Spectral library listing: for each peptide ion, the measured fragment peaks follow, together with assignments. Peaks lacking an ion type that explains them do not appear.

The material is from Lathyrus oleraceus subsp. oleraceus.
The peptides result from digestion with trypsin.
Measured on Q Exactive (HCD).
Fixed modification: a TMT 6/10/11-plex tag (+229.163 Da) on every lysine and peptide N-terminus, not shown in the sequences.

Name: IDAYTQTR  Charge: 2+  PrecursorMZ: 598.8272
112.087 7 Imm-R-NH3
136.076 28 Imm-Y
158.092 16 y1-NH3
175.119 37 y1
212.103 5 int(TQ-H2O)
230.113 8 int(TQ)
230.170 100 tag ion
259.140 10 y2-NH3
276.167 4 y2
315.259 16 a1
343.255 11 b1
387.199 5 y3-NH3
404.225 4 y3
458.281 39 b2
488.249 4 y4-NH3
501.323 4 a3
529.319 35 b3
589.822 3 precursor-H2O(2+)
651.316 3 y5-NH3
664.387 9 a4
692.382 23 b4
739.373 39 y6
775.419 8 b5-H2O
793.430 5 b5
854.400 12 y7
921.483 4 b6
Probability: 99%

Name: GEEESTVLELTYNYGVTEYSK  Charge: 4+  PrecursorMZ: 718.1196
136.076 98 Imm-Y
197.128 7 int(LT-H2O)
203.102 17 int(TE-CO)
213.159 7 int(VL)
215.139 20 int(LT)
221.092 5 int(YG)
225.123 8 int(LE-H2O)
230.170 54 tag ion
231.098 15 int(TE)
237.123 23 int(TY-CO)
243.134 23 int(LE)
247.108 9 int(TY-H2O)
250.119 14 int(YN-CO)
265.118 13 int(TY)
278.113 36 int(YN)
335.135 12 int(NYG)
376.275 72 y1
379.160 9 int(TYN)
416.233 17 b2
463.308 100 y2
517.282 7 a3
545.277 37 b3
626.371 75 y3
646.325 8 a4
674.319 34 b4
733.358 7 a5
743.341 21 b5-H2O
755.413 19 y4
761.351 24 b5
834.405 16 a6
844.388 68 b6-H2O
856.462 28 y5
862.399 65 b6
933.475 10 a7
943.453 12 b7-H2O
961.467 57 b7
1012.549 11 y7
1074.553 20 b8
1203.597 15 b9
Probability: 99%

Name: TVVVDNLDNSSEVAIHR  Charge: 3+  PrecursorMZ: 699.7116
110.072 25 Imm-H
158.092 6 y1-NH3
175.119 46 y1
199.071 3 int(SE-H2O)
201.123 3 int(LD-CO)
202.082 6 int(NS)
215.103 6 int(VD)
217.082 5 int(SE)
229.118 4 int(LD)
230.077 15 int(DN)
230.170 20 tag ion
251.150 5 int(IH)
294.167 3 y2-H2O
295.151 18 y2-NH3
298.139 8 int(SEV-H2O)
303.223 5 a1
312.178 21 y2
316.150 6 int(SEV)
329.145 4 int(VDN)
331.217 29 b1
343.161 3 int(DNL)
402.291 14 a2
408.235 3 y3-NH3
412.276 6 b2-H2O
425.261 11 y3
430.286 69 b2
479.273 4 y4-NH3
496.299 25 y4
501.360 11 a3
529.355 100 b3
595.367 23 y5
628.423 33 b4
706.400 3 y6-H2O
724.410 13 y6
743.450 64 b5
811.442 15 y7
829.499 5 a6
857.492 32 b6
898.474 11 y8
995.488 4 y9-NH3
1012.516 12 y9
1085.597 4 b8
1110.522 5 y10-NH3
1127.546 8 y10
Probability: 99%